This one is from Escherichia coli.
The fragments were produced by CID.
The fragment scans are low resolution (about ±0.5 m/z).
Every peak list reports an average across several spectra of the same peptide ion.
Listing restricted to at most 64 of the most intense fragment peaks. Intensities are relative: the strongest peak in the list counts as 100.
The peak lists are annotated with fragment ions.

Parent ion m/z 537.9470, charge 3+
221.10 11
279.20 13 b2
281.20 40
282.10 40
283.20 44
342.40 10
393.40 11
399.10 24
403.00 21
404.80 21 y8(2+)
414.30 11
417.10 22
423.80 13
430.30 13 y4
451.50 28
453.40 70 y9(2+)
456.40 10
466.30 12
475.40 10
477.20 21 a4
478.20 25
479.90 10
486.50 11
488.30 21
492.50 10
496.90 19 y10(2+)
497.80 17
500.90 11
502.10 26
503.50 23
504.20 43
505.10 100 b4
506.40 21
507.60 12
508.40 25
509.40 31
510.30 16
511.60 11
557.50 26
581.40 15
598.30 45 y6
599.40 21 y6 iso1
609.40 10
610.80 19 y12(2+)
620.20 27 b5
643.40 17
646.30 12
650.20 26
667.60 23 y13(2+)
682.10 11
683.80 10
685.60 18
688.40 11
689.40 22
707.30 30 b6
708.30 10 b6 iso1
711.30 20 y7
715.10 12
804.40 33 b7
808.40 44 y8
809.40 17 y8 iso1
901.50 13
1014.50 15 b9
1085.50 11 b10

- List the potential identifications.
  1. YDLLDSPPLAPPDAK - 99%

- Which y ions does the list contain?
  y4, y6, y7, y8, y9, y10, y12 and y13.

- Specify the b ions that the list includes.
  b2, b4, b5, b6, b7, b9 and b10.

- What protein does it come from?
  Intermembrane transport protein PqiB (pqiB, P43671), residues 142 to 156.

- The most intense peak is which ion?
  Ion: b4. m/z: 505.10. Corresponds to the first 4 residues (YDLL), charge 1+.